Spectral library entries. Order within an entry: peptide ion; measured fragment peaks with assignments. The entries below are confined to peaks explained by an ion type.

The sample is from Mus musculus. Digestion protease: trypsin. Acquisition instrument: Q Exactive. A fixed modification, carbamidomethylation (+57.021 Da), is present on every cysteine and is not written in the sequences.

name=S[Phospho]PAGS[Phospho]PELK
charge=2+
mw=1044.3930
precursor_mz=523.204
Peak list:
1. [129.102, 0.53] y1-18
2. [130.086, 0.21] y1-17
3. [147.112, 0.40] y1
4. [167.082, 0.36] b2-98
5. [238.118, 1.00] b3-98
6. [260.197, 0.43] y2
7. [486.290, 0.39] y4
8. [612.333, 0.74] y6-98
9. [683.371, 0.29] y7-98
10. [764.323, 0.33] y7-17
$$$$
Certainty: 99%

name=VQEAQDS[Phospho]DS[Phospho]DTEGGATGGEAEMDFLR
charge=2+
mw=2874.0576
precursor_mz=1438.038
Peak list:
1. [129.065, 0.04] int GA
2. [175.119, 0.67] y1
3. [200.103, 0.06] int AQ
4. [211.107, 0.06] b2-17
5. [228.135, 0.38] b2
6. [240.097, 0.06] int QE-18
7. [258.109, 0.06] int QE
8. [288.203, 0.19] y2
9. [311.134, 0.19] int QEA-18
10. [329.146, 0.15] int QEA
11. [357.176, 0.29] b3
12. [428.213, 0.08] b4
13. [435.271, 1.00] y3
14. [550.297, 0.38] y4
15. [671.303, 0.06] b6
16. [681.342, 0.56] y5
17. [810.381, 0.39] y6
18. [881.422, 0.54] y7
19. [1067.477, 0.31] y9
20. [1124.503, 0.81] y10
21. [1207.543, 0.08] y11-18
22. [1225.559, 0.78] y11
23. [1296.586, 0.24] y12
24. [1353.609, 0.33] y13
25. [1410.627, 0.73] y14
26. [1539.677, 0.20] y15
27. [1640.710, 0.15] y16
$$$$
Certainty: 95%

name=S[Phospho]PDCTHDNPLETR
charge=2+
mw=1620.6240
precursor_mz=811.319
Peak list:
1. [175.118, 0.34] y1
2. [213.087, 0.09] int PD
3. [276.166, 1.00] y2
4. [282.108, 0.73] b3-98
5. [405.207, 0.18] y3
6. [491.241, 0.30] y8^2
7. [514.173, 0.10] int DCTH
8. [612.776, 0.09] y10-18^2
9. [613.269, 0.10] y10-17^2
10. [615.344, 0.75] y5
11. [621.778, 0.50] y10^2
12. [670.779, 0.10] y11-17^2
13. [679.293, 0.09] y11^2
14. [680.238, 0.10] b6-98
15. [712.364, 0.10] y6-17
16. [727.817, 0.28] y12^2
17. [729.388, 0.93] y6
18. [762.330, 0.81] p-98^2
19. [795.269, 0.21] b7-98
20. [844.414, 0.64] y7
21. [909.308, 0.15] b8-98
22. [981.475, 0.49] y8
23. [1082.523, 0.28] y9
24. [1242.551, 0.37] y10
25. [1248.497, 0.11] b11-98
$$$$
Certainty: 99%

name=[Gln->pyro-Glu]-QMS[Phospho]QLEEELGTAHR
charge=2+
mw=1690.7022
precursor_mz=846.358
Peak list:
1. [175.119, 0.28] y1
2. [243.080, 0.12] b2
3. [312.099, 0.06] b3-98
4. [312.177, 0.12] y2
5. [383.214, 0.17] y3
6. [440.159, 1.00] b4-98
7. [484.263, 0.11] y4
8. [538.137, 0.15] b4
9. [541.283, 0.52] y5
10. [553.243, 0.23] b5-98
11. [651.219, 0.09] b5
12. [654.366, 0.36] y6
13. [682.284, 0.07] b6-98
14. [765.399, 0.06] y7-18
15. [783.410, 0.33] y7
16. [894.440, 0.11] y8-18
17. [912.453, 0.46] y8
18. [1023.480, 0.13] y9-18
19. [1041.493, 0.58] y9
20. [1154.576, 0.18] y10
$$$$
Certainty: 99%